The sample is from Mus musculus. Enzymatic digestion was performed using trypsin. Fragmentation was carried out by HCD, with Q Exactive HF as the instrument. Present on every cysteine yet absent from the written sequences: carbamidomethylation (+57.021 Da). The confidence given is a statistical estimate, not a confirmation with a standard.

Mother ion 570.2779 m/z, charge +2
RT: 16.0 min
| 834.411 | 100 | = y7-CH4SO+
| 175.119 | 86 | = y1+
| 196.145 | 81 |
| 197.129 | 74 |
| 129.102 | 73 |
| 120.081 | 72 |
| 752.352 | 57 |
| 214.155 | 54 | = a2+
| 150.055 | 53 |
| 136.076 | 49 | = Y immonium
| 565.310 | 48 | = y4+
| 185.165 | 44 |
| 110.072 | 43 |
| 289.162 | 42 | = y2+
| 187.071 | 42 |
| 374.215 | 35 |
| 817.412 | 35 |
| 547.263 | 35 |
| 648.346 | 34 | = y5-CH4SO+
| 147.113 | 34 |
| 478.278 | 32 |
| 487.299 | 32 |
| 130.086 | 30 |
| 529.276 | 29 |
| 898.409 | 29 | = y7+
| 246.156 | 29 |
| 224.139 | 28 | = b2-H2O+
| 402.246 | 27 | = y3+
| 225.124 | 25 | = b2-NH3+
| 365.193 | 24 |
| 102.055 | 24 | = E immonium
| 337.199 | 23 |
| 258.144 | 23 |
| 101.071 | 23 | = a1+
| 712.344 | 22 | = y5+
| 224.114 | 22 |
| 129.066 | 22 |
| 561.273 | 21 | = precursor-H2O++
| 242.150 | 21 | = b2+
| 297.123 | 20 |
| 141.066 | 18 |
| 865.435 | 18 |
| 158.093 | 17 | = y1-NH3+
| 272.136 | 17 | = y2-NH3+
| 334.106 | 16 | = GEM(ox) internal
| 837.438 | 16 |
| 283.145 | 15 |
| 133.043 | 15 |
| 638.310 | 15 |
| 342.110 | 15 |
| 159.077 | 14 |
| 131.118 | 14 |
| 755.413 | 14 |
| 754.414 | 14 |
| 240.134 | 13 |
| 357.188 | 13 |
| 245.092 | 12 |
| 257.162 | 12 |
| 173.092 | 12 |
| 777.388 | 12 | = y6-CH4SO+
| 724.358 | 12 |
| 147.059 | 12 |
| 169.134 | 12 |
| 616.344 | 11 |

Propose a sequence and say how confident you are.
QLGEM(ox)YLNR
Reliability: near certain

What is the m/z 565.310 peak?
m/z 565.310 is due to y4+, that is, the last 4 residues (YLNR), charge 1+.

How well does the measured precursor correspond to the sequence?
The theoretical value, m/z 570.2793, yields a relative error of -2.5 ppm.